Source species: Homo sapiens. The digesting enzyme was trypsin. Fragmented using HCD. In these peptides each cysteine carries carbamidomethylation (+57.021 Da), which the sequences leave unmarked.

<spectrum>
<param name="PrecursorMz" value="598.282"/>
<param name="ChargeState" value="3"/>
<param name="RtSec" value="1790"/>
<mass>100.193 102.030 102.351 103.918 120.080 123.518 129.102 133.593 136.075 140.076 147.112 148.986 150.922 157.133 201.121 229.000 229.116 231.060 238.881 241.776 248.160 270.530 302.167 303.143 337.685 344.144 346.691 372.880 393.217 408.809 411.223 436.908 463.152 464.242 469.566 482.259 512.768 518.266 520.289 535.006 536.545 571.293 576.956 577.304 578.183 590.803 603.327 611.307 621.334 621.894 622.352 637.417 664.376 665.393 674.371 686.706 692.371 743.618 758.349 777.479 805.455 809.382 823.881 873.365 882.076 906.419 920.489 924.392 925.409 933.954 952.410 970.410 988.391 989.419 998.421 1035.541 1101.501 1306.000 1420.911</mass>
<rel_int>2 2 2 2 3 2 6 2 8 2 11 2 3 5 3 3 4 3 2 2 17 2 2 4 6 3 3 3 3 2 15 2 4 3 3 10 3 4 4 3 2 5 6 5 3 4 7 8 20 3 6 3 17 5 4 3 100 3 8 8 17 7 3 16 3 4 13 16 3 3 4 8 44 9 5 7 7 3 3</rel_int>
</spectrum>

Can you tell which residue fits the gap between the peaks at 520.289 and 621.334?
Gap: 101.045 | Match: threonine (T) | Residue mass: 101.048

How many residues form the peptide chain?
Residue count: 15.

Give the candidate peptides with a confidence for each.
YRISTAIDDM[Oxidation]EAYTK
Estimated confidence: confident

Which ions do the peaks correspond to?
129.102	y(1)-H2O
136.075	imm. Y
147.112	y(1)
201.121	internal-IS
229.116	internal-ID
231.060	internal-DD
248.160	y(2)
302.167	b(2)-H2O
303.143	b(2)-NH3
337.685	b(6)-H2O^2
344.144	internal-IDD
346.691	b(6)^2
393.217	y(3)-H2O
411.223	y(3)
463.152	internal-DM[Oxidation]EA
464.242	y(4)-H2O
482.259	y(4)
518.266	b(9)^2
520.289	b(4)
576.956	p-CH4SO^3
603.327	b(5)-H2O
611.307	y(5)
621.334	b(5)
664.376	a(6)
674.371	b(6)-H2O
692.371	b(6)
758.349	y(6)
805.455	b(7)
823.881	b(14)^2
873.365	y(7)
920.489	b(8)
924.392	y(8)-CH4SO
988.391	y(8)

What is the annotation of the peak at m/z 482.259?
That peak, m/z 482.259, is y(4): the last 4 residues (AYTK), charge 1+.

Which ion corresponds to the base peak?
That's b(6) at m/z 692.371, in other words the first 6 residues (YRISTA), charge 1+.

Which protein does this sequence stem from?
Deoxynucleoside triphosphate triphosphohydrolase SAMHD1 (SAMHD1, Q9Y3Z3), residues 407 to 421.